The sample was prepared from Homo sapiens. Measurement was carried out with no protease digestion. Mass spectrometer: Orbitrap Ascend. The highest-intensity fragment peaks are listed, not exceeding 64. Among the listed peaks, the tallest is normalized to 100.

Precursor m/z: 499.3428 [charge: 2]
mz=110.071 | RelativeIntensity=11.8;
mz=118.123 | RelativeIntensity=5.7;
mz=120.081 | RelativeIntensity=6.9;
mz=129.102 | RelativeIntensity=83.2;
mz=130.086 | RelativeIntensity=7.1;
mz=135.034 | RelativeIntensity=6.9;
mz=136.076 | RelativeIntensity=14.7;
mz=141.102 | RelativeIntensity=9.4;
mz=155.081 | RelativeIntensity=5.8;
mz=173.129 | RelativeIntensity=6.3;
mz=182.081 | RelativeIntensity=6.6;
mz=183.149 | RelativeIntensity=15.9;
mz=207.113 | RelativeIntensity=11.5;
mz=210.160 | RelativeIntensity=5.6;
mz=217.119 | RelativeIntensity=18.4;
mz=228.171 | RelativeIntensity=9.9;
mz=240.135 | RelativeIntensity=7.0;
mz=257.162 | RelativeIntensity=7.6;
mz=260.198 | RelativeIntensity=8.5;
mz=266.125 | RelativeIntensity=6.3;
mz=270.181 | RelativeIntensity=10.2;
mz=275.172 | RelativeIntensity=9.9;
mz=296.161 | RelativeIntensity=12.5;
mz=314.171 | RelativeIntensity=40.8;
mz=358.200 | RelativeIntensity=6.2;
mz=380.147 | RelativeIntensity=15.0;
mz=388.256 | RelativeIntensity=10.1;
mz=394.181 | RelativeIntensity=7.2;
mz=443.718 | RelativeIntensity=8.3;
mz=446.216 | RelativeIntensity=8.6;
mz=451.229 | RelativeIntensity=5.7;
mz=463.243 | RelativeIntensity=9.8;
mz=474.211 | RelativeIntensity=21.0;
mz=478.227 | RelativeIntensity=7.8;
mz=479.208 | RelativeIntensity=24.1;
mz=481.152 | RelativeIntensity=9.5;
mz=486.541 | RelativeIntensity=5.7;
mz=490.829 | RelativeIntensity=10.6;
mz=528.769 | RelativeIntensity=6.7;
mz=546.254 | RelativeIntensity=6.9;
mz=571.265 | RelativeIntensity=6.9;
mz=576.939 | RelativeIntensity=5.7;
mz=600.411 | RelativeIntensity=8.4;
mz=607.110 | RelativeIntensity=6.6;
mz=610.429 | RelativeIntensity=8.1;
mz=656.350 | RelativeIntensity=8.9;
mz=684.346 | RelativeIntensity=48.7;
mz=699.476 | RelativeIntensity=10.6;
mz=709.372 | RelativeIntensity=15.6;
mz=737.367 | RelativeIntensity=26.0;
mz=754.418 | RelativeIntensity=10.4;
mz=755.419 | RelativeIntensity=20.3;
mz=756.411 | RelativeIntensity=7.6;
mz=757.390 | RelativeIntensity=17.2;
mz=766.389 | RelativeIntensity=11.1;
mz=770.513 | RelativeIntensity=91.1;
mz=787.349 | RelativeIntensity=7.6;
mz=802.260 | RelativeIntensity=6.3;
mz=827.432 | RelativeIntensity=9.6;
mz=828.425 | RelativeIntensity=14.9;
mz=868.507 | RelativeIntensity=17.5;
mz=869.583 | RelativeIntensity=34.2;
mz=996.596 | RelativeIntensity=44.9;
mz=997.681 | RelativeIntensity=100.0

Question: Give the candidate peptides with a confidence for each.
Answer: KVAVVLIQK, probability 99%

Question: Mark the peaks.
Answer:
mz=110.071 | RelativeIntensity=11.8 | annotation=unknown;
mz=118.123 | RelativeIntensity=5.7 | annotation=unknown;
mz=120.081 | RelativeIntensity=6.9 | annotation=unknown;
mz=129.102 | RelativeIntensity=83.2 | annotation=y1-H2O;
mz=130.086 | RelativeIntensity=7.1 | annotation=y1-NH3;
mz=135.034 | RelativeIntensity=6.9 | annotation=unknown;
mz=136.076 | RelativeIntensity=14.7 | annotation=unknown;
mz=141.102 | RelativeIntensity=9.4 | annotation=unknown;
mz=155.081 | RelativeIntensity=5.8 | annotation=unknown;
mz=173.129 | RelativeIntensity=6.3 | annotation=unknown;
mz=182.081 | RelativeIntensity=6.6 | annotation=unknown;
mz=183.149 | RelativeIntensity=15.9 | annotation=unknown;
mz=207.113 | RelativeIntensity=11.5 | annotation=unknown;
mz=210.160 | RelativeIntensity=5.6 | annotation=b2-H2O;
mz=217.119 | RelativeIntensity=18.4 | annotation=unknown;
mz=228.171 | RelativeIntensity=9.9 | annotation=b2;
mz=240.135 | RelativeIntensity=7.0 | annotation=unknown;
mz=257.162 | RelativeIntensity=7.6 | annotation=y2-H2O;
mz=260.198 | RelativeIntensity=8.5 | annotation=unknown;
mz=266.125 | RelativeIntensity=6.3 | annotation=unknown;
mz=270.181 | RelativeIntensity=10.2 | annotation=unknown;
mz=275.172 | RelativeIntensity=9.9 | annotation=y2;
mz=296.161 | RelativeIntensity=12.5 | annotation=unknown;
mz=314.171 | RelativeIntensity=40.8 | annotation=unknown;
mz=358.200 | RelativeIntensity=6.2 | annotation=unknown;
mz=380.147 | RelativeIntensity=15.0 | annotation=unknown;
mz=388.256 | RelativeIntensity=10.1 | annotation=y3;
mz=394.181 | RelativeIntensity=7.2 | annotation=unknown;
mz=443.718 | RelativeIntensity=8.3 | annotation=unknown;
mz=446.216 | RelativeIntensity=8.6 | annotation=unknown;
mz=451.229 | RelativeIntensity=5.7 | annotation=unknown;
mz=463.243 | RelativeIntensity=9.8 | annotation=unknown;
mz=474.211 | RelativeIntensity=21.0 | annotation=unknown;
mz=478.227 | RelativeIntensity=7.8 | annotation=unknown;
mz=479.208 | RelativeIntensity=24.1 | annotation=unknown;
mz=481.152 | RelativeIntensity=9.5 | annotation=unknown;
mz=486.541 | RelativeIntensity=5.7 | annotation=unknown;
mz=490.829 | RelativeIntensity=10.6 | annotation=prec-NH3^2;
mz=528.769 | RelativeIntensity=6.7 | annotation=unknown;
mz=546.254 | RelativeIntensity=6.9 | annotation=unknown;
mz=571.265 | RelativeIntensity=6.9 | annotation=unknown;
mz=576.939 | RelativeIntensity=5.7 | annotation=unknown;
mz=600.411 | RelativeIntensity=8.4 | annotation=y5;
mz=607.110 | RelativeIntensity=6.6 | annotation=unknown;
mz=610.429 | RelativeIntensity=8.1 | annotation=b6;
mz=656.350 | RelativeIntensity=8.9 | annotation=unknown;
mz=684.346 | RelativeIntensity=48.7 | annotation=unknown;
mz=699.476 | RelativeIntensity=10.6 | annotation=y6;
mz=709.372 | RelativeIntensity=15.6 | annotation=unknown;
mz=737.367 | RelativeIntensity=26.0 | annotation=unknown;
mz=754.418 | RelativeIntensity=10.4 | annotation=unknown;
mz=755.419 | RelativeIntensity=20.3 | annotation=unknown;
mz=756.411 | RelativeIntensity=7.6 | annotation=unknown;
mz=757.390 | RelativeIntensity=17.2 | annotation=unknown;
mz=766.389 | RelativeIntensity=11.1 | annotation=unknown;
mz=770.513 | RelativeIntensity=91.1 | annotation=y7;
mz=787.349 | RelativeIntensity=7.6 | annotation=unknown;
mz=802.260 | RelativeIntensity=6.3 | annotation=unknown;
mz=827.432 | RelativeIntensity=9.6 | annotation=unknown;
mz=828.425 | RelativeIntensity=14.9 | annotation=unknown;
mz=868.507 | RelativeIntensity=17.5 | annotation=unknown;
mz=869.583 | RelativeIntensity=34.2 | annotation=y8;
mz=996.596 | RelativeIntensity=44.9 | annotation=unknown;
mz=997.681 | RelativeIntensity=100.0 | annotation=prec

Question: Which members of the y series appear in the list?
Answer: y2, y3, y5, y6, y7 and y8.

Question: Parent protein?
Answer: Trafficking protein particle complex subunit 11 (TRAPPC11, Q7Z392), residues 134 to 142.